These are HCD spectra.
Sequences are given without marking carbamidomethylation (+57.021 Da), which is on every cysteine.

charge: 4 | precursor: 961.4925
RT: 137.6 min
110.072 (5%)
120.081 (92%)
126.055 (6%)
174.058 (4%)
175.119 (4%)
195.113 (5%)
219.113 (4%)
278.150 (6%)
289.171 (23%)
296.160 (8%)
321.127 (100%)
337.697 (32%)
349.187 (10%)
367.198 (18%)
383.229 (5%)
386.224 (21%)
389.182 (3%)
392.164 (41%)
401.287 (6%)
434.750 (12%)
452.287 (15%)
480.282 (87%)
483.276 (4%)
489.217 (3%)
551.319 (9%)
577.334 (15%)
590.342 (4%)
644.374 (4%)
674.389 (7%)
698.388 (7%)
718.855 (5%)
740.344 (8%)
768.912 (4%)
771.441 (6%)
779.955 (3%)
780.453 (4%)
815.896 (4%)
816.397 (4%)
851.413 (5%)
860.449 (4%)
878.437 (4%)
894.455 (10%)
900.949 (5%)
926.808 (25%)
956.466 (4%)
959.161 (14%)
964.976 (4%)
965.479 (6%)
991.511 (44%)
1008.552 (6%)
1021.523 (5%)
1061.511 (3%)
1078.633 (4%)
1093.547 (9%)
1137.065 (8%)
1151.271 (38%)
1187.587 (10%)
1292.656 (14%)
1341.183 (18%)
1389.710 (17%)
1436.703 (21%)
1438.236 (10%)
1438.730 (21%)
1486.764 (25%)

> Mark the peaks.
y1 175.119, y3 401.287, y5 644.374, y7 860.449, y13 1436.703, y13^2 718.855, y15^2 815.896, y16^2 851.413, y17^2 900.949, y18^2 964.976, y19^2 1021.523, y21^2 1093.547, y22^2 1137.065, y23^2 1187.587, y25^2 1292.656, y26^2 1341.183, y26^3 894.455, y27^2 1389.710, y27^3 926.808, y28^2 1438.236, y28^3 959.161, y29^2 1486.764, y29^3 991.511, y34^3 1151.271, b1 174.058, b2 321.127, b3 392.164, b4 489.217, y18-NH3^2 956.466, b7-H2O 740.344, int PP 195.113, int FA 219.113, int PPT-H2O 278.150, int PPT 296.160, int APPT 367.198, int PTAL 383.229, int PPTAL 480.282, int PPTALP 577.334, H immonium 110.072, F immonium 120.081, y15^2 13C 816.397, y18^2 13C 965.479, y28^2 13C 1438.730

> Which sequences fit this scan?
* [+42.0106]-MFAPPTALPPPPPLTSGSLQVAGHPAGSTYSEQDILR (0.99)

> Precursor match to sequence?
The calculated m/z comes out at 961.4910, for an error of +1.6 ppm.

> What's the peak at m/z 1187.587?
It is y23^2 at m/z 1187.587: the last 23 residues (TSGSLQVAGHPAGSTYSEQDILR), charge 2+.

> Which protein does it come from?
Autism susceptibility gene 2 protein (AUTS2, Q8WXX7), residues 459 to 495.

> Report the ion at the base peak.
Identity of m/z 321.127: b2 - the first 2 residues (MF), charge 1+.